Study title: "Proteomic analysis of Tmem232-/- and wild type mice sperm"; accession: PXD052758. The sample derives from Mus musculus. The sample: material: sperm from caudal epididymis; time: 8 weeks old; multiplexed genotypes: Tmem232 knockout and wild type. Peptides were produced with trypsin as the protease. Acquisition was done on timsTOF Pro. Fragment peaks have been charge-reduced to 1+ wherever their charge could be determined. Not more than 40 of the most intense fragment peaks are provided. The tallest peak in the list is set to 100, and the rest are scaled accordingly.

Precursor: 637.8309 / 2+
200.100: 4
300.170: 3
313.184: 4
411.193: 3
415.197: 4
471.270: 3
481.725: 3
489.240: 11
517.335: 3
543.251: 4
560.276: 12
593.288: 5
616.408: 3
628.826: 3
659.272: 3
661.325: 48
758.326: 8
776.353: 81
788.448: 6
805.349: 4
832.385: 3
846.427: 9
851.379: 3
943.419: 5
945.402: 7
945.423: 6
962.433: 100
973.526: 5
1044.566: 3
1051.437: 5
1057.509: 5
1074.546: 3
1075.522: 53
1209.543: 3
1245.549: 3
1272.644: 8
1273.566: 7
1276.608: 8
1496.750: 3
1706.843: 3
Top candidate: TEAGQGDVSIGIK
Confidence in the match: likely
Measured neutral mass: 1273.647 Da
Assignments: y5 517.335; y6 616.408; y8 788.448; y10 973.526; y11 1044.566; b7 659.272; b8 758.326; prec-H2O++ 628.826